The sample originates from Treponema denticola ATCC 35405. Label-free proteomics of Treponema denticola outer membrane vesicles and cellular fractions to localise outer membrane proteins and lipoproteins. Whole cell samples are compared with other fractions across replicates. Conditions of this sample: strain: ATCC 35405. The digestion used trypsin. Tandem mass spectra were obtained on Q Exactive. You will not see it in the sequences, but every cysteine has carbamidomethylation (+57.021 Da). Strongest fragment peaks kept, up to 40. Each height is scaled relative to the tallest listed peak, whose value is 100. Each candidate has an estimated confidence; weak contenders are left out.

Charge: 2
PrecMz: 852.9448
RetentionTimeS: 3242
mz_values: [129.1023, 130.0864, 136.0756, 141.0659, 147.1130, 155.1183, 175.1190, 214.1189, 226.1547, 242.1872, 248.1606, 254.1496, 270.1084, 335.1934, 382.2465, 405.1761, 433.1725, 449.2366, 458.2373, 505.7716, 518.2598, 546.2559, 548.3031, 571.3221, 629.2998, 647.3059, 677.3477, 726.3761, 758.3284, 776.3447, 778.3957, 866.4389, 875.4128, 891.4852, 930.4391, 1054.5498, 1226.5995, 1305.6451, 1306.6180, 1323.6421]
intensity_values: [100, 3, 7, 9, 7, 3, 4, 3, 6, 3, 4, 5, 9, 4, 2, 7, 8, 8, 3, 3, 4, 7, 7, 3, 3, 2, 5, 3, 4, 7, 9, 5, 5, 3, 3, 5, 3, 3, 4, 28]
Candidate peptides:
1. (+26)-GGIKPGDYITEVNSTK (confidence 90%)
Mods: an acetaldehyde adduct on the N-terminus
Monoisotopic mass: 1703.8730 Da
Cleavages seen: 13 of 15
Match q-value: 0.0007
Organism: Treponema denticola
Peak annotations: 147.1130 y1, 248.1606 y2, 335.1934 y3, 449.2366 y4, 548.3031 y5, 677.3477 y6, 778.3957 y7, 891.4852 y8, 1054.5498 y9, 1226.5995 y11, 1323.6421 y12, 726.3761 y13++, 141.0659 b2, 254.1496 b3, 382.2465 b4, 129.1023 y1-H2O, 130.0864 y1-NH3, 1305.6451 y12-H2O, 1306.6180 y12-NH3, 505.7716 b10-H2O++, 226.1547 a3, 214.1189 internal VN, 242.1872 internal IK, 270.1084 internal PGD, 433.1725 internal PGDY, 546.2559 internal PGDYI, 647.3059 internal PGDYIT, 136.0756 Y immonium